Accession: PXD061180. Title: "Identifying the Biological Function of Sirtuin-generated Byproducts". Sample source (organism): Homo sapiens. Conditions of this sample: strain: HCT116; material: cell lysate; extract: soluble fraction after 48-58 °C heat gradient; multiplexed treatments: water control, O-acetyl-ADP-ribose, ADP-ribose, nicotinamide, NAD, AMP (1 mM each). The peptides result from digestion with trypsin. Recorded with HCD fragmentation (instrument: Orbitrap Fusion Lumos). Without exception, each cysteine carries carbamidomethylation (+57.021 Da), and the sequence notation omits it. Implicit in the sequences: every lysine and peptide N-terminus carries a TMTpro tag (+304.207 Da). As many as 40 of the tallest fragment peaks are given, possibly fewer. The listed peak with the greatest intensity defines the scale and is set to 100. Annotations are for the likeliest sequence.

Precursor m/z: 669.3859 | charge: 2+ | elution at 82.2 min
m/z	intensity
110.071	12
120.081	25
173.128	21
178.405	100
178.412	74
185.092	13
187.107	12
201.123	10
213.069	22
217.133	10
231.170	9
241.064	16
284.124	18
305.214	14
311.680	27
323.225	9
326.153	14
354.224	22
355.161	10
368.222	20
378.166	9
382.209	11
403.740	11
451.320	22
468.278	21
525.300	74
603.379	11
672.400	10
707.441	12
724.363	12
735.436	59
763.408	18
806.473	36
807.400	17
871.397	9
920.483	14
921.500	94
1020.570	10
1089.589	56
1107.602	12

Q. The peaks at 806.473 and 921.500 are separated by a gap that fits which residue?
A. Taking the difference yields 115.027, in agreement with aspartate (D), residue mass 115.027.

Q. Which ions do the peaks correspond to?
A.
231.170	y2+
468.278	b1+
525.300	b2+
735.436	b4+
806.473	b5+
921.500	b6+
1020.570	b7+
1107.602	b8+
1089.589	b8-H2O+
707.441	a4+
305.214	cleaved tag

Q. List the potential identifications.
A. YGPIADVSIV
Estimated probability: 99%

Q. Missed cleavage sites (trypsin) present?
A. None present.

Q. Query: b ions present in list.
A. b1, b2, b4, b5, b6, b7 and b8.

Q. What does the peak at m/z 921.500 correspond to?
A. m/z 921.500 is identified as b6+, representing the first 6 residues (YGPIAD), charge 1+.